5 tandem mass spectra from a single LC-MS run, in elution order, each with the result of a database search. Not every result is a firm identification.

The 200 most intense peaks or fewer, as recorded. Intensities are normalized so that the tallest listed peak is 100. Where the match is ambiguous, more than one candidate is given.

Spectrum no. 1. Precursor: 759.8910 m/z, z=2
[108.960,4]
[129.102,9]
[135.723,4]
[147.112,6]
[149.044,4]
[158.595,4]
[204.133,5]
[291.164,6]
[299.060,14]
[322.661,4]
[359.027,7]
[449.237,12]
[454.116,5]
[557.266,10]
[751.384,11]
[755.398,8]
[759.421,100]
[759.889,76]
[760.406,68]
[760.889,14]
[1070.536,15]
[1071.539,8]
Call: LRDGDVVTVDGTSGK - highly likely
Modifications: none; Precursor error: -0.7 ppm; Organism: Bacillus atrophaeus
Peak identities:
| m/z | ion |
|---|---|
| 129.102 | y1-18 |
| 147.112 | y1 |
| 204.133 | y2 |
| 291.164 | y3 |
| 449.237 | y5 |
| 557.266 | b5 |
| 751.384 | prec-17^2 |
| 755.398 | b7 |
| 759.889 | prec^2 |
| 1070.536 | b10 |
| 1071.539 | b10 iso1 |

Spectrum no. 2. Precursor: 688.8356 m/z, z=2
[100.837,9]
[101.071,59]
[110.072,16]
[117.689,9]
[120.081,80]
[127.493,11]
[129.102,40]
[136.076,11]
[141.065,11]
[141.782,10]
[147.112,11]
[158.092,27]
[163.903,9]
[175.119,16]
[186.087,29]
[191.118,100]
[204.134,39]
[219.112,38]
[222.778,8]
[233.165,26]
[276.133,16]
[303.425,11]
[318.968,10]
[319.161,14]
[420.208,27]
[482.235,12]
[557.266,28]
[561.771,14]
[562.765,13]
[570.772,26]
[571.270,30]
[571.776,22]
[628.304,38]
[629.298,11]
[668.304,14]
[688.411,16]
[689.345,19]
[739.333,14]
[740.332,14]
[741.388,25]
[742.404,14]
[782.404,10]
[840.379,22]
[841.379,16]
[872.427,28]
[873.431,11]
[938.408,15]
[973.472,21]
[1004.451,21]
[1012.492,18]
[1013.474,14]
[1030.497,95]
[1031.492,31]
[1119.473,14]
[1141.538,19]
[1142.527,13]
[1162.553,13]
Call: AFQGTMLAHTDGK - almost certain
Modifications: none; Precursor error: +0.9 ppm; Organism: Bacillus atrophaeus
Peak identities:
| m/z | ion |
|---|---|
| 101.071 | Imm-Q |
| 110.072 | Imm-H |
| 120.081 | Imm-F |
| 129.102 | y1-18 |
| 147.112 | y1 |
| 158.092 | int. QG-28 |
| 186.087 | int. QG |
| 191.118 | a2 |
| 204.134 | y2 |
| 219.112 | b2 |
| 276.133 | int. FQ |
| 319.161 | y3 |
| 420.208 | y4 |
| 557.266 | y5 |
| 570.772 | y11-18^2 |
| 571.270 | y11-17^2 |
| 571.776 | y11-17^2 iso1 |
| 628.304 | y6 |
| 741.388 | y7 |
| 872.427 | y8 |
| 873.431 | y8 iso1 |
| 973.472 | y9 |
| 1012.492 | y10-18 |
| 1013.474 | y10-17 |
| 1030.497 | y10 |
| 1031.492 | y10 iso1 |
| 1141.538 | y11-17 |

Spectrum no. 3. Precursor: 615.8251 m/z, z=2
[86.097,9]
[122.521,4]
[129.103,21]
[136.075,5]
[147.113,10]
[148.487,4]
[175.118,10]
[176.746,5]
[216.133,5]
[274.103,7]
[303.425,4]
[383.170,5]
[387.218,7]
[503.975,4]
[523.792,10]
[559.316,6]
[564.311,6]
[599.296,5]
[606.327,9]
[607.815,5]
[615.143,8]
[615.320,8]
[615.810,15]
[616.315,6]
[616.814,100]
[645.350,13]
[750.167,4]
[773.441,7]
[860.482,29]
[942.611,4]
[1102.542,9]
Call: KPDQIELEMK - about even
Peak identities:
| m/z | ion |
|---|---|
| 86.097 | Imm-L/I |
| 129.103 | y1-18 |
| 147.113 | y1 |
| 564.311 | b5-18 |
| 1102.542 | y9 |

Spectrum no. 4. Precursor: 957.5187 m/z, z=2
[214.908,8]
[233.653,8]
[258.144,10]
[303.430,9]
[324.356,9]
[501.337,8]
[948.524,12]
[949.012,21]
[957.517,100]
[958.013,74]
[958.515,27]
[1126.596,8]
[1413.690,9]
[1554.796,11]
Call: EASGTKEPGRITADLIQK - about even
Peak identities:
| m/z | ion |
|---|---|
| 258.144 | y2-17 |
| 501.337 | y4 |
| 948.524 | prec-18^2 |
| 949.012 | prec-17^2 |
| 957.517 | prec^2 |
| 958.013 | prec^2 iso1 |
| 958.515 | prec^2 iso2 |
| 1126.596 | b11 |
| 1413.690 | b14 |

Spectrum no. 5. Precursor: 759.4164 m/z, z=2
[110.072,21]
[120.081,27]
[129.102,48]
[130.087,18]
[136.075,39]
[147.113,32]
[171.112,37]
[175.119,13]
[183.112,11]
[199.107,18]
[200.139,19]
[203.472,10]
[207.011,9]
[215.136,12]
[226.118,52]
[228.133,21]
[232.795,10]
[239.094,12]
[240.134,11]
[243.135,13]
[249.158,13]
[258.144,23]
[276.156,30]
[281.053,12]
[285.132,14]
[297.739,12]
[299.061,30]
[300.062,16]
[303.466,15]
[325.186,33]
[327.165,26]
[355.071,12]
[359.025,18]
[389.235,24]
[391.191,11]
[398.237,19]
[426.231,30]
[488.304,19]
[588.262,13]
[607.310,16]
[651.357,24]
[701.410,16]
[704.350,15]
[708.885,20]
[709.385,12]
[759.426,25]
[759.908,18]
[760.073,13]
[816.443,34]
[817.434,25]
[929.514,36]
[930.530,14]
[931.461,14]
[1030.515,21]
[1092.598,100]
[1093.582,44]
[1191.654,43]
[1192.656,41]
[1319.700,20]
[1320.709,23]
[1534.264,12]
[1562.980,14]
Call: TPQVYLDNVVIEK - almost certain
Modifications: none; Precursor error: +3.0 ppm; Organism: Bacillus atrophaeus
Peak identities:
| m/z | ion |
|---|---|
| 129.102 | y1-18 |
| 130.087 | y1-17 |
| 136.075 | Imm-Y |
| 147.113 | y1 |
| 171.112 | a2 |
| 199.107 | b2 |
| 200.139 | int. QV-28 |
| 226.118 | int. PQ |
| 228.133 | int. QV |
| 258.144 | y2-18 |
| 276.156 | y2 |
| 325.186 | int. PQV |
| 327.165 | b3 |
| 389.235 | y3 |
| 398.237 | a4 |
| 426.231 | b4 |
| 488.304 | y4 |
| 651.357 | y11-18^2 |
| 701.410 | y6 |
| 708.885 | y12^2 |
| 709.385 | y12^2 iso1 |
| 816.443 | y7 |
| 929.514 | y8 |
| 931.461 | b8 |
| 1030.515 | b9 |
| 1092.598 | y9 |
| 1191.654 | y10 |
| 1192.656 | y10 iso1 |
| 1319.700 | y11 |
| 1320.709 | y11 iso1 |

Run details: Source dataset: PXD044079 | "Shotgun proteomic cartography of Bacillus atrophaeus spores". Source organism: Bacillus atrophaeus ATCC 9372. The digesting enzyme was trypsin. The peptides were measured on Q Exactive HF.